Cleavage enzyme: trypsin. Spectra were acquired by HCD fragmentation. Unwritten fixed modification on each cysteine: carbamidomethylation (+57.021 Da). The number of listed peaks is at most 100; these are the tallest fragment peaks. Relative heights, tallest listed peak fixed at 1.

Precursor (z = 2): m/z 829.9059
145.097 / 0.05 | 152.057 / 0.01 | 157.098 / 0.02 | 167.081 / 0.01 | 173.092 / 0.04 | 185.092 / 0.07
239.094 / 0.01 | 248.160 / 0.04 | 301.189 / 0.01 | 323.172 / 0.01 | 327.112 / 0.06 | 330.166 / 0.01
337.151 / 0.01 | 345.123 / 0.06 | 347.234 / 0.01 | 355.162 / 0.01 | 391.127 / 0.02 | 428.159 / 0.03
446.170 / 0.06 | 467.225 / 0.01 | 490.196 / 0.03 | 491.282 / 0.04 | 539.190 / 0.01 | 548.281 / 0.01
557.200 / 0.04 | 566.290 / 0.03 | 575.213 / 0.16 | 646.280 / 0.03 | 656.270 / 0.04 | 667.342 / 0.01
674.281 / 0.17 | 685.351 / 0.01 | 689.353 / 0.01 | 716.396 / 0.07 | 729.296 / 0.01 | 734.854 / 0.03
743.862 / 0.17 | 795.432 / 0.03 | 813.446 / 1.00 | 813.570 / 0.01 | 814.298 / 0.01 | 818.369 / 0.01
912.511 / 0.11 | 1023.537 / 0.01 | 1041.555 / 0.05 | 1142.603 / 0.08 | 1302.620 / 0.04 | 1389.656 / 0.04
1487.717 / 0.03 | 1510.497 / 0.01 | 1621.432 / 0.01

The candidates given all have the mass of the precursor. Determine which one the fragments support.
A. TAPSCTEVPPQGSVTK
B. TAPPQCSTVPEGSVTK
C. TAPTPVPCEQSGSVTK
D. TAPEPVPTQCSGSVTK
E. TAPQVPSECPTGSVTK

Pick A, TAPSCTEVPPQGSVTK. b and y ions matched: 11 for A, 6 for B, 6 for C, 6 for D and 6 for E.

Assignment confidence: very high
Annotated peaks: a2 = 145.097; PS-CO internal = 157.098; PS-H2O internal = 167.081; b2 = 173.092; PS internal = 185.092; y2 = 248.160; PPQ internal = 323.172; PSC-H2O internal = 327.112; TEV internal = 330.166; PSC internal = 345.123; CTE internal = 391.127; PSCT internal = 446.170; PPQGS internal = 467.225; CTEV internal = 490.196; y5 = 491.282; PPQGSV internal = 566.290; PSCTE internal = 575.213; PSCTEV internal = 674.281; y7 = 716.396; y14-H2O^2+ = 734.854; y14^2+ = 743.862; y8-H2O = 795.432; y8 = 813.446; y9 = 912.511; y10-H2O = 1023.537; y10 = 1041.555; y11 = 1142.603; y12 = 1302.620; y13 = 1389.656